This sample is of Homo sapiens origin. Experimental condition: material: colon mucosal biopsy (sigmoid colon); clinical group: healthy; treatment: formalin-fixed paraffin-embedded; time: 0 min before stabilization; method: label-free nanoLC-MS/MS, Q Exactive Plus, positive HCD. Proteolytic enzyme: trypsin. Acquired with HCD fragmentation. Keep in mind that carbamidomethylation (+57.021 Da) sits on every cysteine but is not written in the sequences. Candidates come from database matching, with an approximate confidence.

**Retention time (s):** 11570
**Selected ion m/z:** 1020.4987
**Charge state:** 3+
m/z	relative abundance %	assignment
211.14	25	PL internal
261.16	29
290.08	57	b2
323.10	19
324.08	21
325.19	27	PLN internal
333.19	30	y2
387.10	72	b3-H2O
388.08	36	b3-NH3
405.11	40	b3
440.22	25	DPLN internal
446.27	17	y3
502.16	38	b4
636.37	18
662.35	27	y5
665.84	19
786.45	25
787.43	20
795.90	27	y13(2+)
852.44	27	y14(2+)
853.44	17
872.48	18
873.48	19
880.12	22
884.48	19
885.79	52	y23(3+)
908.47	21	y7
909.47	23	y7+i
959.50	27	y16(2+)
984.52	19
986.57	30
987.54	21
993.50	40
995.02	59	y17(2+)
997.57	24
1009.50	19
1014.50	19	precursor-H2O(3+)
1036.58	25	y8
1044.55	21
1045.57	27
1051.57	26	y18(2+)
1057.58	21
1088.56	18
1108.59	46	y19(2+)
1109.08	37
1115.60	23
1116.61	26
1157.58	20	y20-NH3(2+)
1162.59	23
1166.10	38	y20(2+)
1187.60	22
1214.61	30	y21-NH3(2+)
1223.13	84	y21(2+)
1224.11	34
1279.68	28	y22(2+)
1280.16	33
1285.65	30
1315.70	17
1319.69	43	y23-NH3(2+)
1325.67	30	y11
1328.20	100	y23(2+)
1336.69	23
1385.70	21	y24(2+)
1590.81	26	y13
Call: [Carbamyl]-N[Deamidated]MDPLNDNIATLLHQSSDKFVSELWK - confident
Modified residues: carbamylation on the N-terminus and deamidation on N1
Formula: C134H207N35O45S
Calculated mass: 3058.4706 Da
Precursor error: +1.2 ppm
Intensity explained: 61%
Cleavages seen: 17 of 25
From protein: Myosin-9 (MYH9, P35579)
Position in protein: 588-613
Taxon: Homo sapiens
Neutral mass: 3058.474 Da
Order not fixed by the main ion series: N1-M2, T11-L12, H14-Q15, S16-D18, F20-V21, S22-E23, W25-K26